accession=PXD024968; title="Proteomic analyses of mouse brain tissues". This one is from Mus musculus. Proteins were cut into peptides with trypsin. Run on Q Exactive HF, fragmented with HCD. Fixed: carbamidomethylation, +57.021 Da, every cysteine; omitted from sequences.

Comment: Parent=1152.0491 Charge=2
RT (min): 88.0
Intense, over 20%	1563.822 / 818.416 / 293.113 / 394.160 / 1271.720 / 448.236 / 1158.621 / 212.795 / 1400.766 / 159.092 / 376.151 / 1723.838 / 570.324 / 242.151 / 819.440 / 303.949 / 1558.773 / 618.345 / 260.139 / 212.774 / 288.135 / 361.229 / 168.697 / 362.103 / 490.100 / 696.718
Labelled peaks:
- 1563.82: y14+
- 818.42: y8+
- 293.11: b2+
- 394.16: b3+
- 1271.72: y12+
- 448.24: y4+
- 1158.62: y11+
- 1400.77: y13+
- 159.09: Imm-W
- 376.15: b3-H2O+
- 1723.84: y15+
- 618.35: y6+
- 260.14: internal-TW-CO
- 288.14: internal-TW
Sequences that fit:
* YETWCYELNLIAEGLKATE (very high)
Chemical formula: C104H155N23O34S
Precursor mass error: +0.4 ppm
Bonds covered: 10 of 18
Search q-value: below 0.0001
Protein match: AMP deaminase 1 (Ampd1, Q3V1D3)
Location: 727-745
Observed mass: 2302.084 Da